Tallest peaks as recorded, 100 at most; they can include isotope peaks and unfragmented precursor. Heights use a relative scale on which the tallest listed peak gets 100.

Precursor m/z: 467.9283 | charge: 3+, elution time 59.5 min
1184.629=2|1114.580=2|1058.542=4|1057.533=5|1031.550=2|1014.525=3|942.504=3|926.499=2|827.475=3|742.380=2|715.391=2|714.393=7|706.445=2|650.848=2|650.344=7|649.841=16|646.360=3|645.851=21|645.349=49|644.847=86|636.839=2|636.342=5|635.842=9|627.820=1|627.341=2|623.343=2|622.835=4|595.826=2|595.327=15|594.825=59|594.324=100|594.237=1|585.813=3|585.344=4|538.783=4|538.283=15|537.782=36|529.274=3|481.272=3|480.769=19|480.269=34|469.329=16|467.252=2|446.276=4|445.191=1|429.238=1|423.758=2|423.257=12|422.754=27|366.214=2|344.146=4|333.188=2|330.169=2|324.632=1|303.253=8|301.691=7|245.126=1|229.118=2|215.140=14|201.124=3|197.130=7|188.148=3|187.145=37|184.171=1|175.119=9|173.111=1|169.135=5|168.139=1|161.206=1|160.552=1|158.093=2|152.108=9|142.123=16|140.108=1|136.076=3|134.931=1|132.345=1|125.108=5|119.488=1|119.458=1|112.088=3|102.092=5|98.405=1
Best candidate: LTLDDIERLASR, probability 0.99
Formula: C59H104N18O21; Precursor mass error: +0.5 ppm; Backbone bonds with an ion: 10 of 11
Fragment ions:
  175.119 y1
  333.188 y3
  446.276 y4
  301.691 y5^2
  366.214 y6^2
  422.754 y7^2
  480.269 y8^2
  537.782 y9^2
  594.324 y10^2
  644.847 y11^2
  215.140 b2
  158.093 y1-17
  245.126 y2-17
  585.344 y5-17
  714.393 y6-17
  827.475 y7-17
  942.504 y8-17
  1057.533 y9-17
  529.274 y9-17^2
  585.813 y10-17^2
  635.842 y11-18^2
  197.130 b2-18
  187.145 a2
  201.124 int(LD-28)
  229.118 int(LD)
  330.169 int(TLD)
  344.146 int(LDD)
  445.191 int(TLDD)
  112.088 Imm-R-17
  188.148 a2 13C
  423.257 y7^2 13C
  423.758 y7^2 13C2
  480.769 y8^2 13C
  481.272 y8^2 13C2
  538.283 y9^2 13C
  538.783 y9^2 13C2
  594.825 y10^2 13C
  595.327 y10^2 13C2
  595.826 y10^2 13C3
  636.342 y11-18^2 13C
  636.839 y11-18^2 13C2
  645.349 y11^2 13C
  645.851 y11^2 13C2
  715.391 y6-17 13C
  1058.542 y9-17 13C

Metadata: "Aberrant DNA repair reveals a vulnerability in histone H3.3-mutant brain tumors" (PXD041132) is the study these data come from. Species sampled: Homo sapiens. Sample conditions: strain: U2OS; material: cells (histone gel bands from total extract). Proteins were proteolysed with trypsin. Fragment spectra were generated by HCD and measured on Q Exactive HF.